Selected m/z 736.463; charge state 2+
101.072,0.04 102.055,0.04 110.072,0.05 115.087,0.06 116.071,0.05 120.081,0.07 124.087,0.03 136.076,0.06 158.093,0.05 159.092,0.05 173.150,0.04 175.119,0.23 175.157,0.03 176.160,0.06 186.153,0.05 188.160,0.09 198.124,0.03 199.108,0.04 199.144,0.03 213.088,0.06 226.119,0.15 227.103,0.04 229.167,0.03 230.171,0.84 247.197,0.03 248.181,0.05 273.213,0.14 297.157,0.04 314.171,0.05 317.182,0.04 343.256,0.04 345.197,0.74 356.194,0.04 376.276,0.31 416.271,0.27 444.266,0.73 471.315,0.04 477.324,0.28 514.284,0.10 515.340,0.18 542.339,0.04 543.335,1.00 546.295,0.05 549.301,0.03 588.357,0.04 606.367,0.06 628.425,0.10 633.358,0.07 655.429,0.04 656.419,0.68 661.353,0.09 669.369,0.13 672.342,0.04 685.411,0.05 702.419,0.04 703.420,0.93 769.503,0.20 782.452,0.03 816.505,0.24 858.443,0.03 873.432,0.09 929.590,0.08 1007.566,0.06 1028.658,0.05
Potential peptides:
  (tmt)-DVVILPETK(tmt) (0.99)
Modifications: a TMT 6/10/11-plex tag on the N-terminus and a TMT 6/10/11-plex tag on K9
Formula: C62[13C]8H120N12[15N]2O19
Theoretical neutral mass: 1470.9063 Da
Explained intensity: 73%
Bond coverage: 8 of 8
Protein match: Microtubule-associated protein 4 (Map4, P27546)
Measured neutral mass: 1470.911 Da
Residues the ladder does not order: none
Fragment annotation:
102.055: E immonium
199.108: internal-PE-CO
199.144: internal-VV
227.103: internal-PE
230.171: intact tag
345.197: b(1)
376.276: y(1)
416.271: a(2)
444.266: b(2)
477.324: y(2)
515.340: a(3)
543.335: b(3)
588.357: y(3)-H2O
606.367: y(3)
628.425: a(4)
656.419: b(4)
685.411: y(4)-H2O
703.420: y(4)
769.503: b(5)
816.505: y(5)
929.590: y(6)
1028.658: y(7)

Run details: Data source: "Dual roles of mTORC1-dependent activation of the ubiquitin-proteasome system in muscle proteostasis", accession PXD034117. Species of origin: Mus musculus. Recorded for this sample: material: skeletal muscle. The protease here was trypsin. Recorded on Q Exactive HF.